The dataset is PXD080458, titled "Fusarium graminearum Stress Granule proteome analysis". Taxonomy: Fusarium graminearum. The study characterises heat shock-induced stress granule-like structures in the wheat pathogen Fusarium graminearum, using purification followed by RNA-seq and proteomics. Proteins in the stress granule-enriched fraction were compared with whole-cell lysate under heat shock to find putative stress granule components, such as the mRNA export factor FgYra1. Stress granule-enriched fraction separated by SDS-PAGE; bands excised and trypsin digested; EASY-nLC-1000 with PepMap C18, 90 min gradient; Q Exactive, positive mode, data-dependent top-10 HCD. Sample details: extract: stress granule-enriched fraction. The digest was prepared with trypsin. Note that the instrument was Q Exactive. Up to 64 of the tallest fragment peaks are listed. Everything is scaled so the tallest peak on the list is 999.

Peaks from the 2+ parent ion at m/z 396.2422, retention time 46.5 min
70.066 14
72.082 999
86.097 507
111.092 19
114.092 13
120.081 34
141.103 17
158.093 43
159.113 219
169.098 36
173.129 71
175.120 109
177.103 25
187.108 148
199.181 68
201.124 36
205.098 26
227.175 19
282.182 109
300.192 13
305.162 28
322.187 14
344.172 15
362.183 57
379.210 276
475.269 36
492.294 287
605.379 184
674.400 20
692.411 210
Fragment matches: y1 175.120, y2 322.187, y3 379.210, y4 492.294, y5 605.379, y6 692.411, b2 187.108, b3 300.192, y1-NH3 158.093, y2-NH3 305.162, y3-NH3 362.183, y4-NH3 475.269, y6-H2O 674.400, b2-H2O 169.098, b3-H2O 282.182, a2 159.113, int(SL-CO) 173.129, int(GF-CO) 177.103, int(LL-CO) 199.181, int(SL) 201.124, int(GF) 205.098, int(LL) 227.175, imm. V 72.082, imm. L/I 86.097, imm. F 120.081
Call: VSLLGFR
Confidence in the match: firm, 99%
Formula: C37H62N10O9; Theoretical neutral mass: 790.4701 Da; Intensity explained: 98%; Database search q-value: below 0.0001; Order not fixed by the main ion series: none